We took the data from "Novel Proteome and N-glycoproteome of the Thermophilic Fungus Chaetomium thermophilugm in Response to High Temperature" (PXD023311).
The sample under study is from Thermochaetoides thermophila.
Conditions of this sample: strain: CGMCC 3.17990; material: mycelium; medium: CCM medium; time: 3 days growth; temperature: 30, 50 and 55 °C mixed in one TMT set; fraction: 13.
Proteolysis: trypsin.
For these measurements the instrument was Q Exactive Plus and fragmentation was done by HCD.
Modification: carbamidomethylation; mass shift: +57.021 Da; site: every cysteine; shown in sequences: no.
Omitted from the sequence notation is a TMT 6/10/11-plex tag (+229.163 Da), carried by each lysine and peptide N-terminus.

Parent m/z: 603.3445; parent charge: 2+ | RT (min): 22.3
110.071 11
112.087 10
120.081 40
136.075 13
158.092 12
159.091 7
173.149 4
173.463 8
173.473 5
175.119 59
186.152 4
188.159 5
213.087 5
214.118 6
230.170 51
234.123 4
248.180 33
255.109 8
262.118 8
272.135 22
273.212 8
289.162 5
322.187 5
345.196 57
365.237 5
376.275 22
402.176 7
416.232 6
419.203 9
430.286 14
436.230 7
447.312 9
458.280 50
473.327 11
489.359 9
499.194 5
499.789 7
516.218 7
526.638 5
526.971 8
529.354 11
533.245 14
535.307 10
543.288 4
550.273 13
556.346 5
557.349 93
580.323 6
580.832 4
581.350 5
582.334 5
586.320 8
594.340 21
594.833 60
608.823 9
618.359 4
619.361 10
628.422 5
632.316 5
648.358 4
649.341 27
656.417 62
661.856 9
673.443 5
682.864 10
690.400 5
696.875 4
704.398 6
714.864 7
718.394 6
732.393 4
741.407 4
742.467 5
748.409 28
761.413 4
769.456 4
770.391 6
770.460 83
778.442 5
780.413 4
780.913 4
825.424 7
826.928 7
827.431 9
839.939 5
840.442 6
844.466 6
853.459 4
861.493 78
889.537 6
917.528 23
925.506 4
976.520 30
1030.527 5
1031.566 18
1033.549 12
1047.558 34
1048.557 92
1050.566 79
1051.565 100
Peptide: DLVVNFNR
Match confidence: confident, 99%
Alternative assignments: none in contention
Modified residues: only the fixed ones
Chemical formula: C51[13C]4H89N14[15N]O15
Calculated monoisotopic mass: 1204.6767 Da
Precursor error: -1.9 ppm
Protein's organism: Chaetomium thermophilum
Stretches of unproven order: none
Peak assignments:
b3: 557.349
b5: 770.460
y7: 861.493
b4: 656.417
prec-NH3 2+: 594.833
y1: 175.119
b1: 345.196
cleaved tag: 230.170
b2: 458.280
imm F: 120.081
y6: 748.409
y5: 649.341
b6: 917.528
y2-NH3: 272.135
prec-H2O 2+: 594.340
b7: 1031.566
a2: 430.286
y4-NH3: 533.245
y4: 550.273
y1-NH3: 158.092
a3: 529.354
imm R-NH3: 112.087
y3-NH3: 419.203
int(NF): 262.118
y3: 436.230
a6: 889.537
int(VN): 214.118
y7-NH3: 844.466
y5-NH3: 632.316
y2: 289.162
a5: 742.467
a4: 628.422
int(NF-CO): 234.123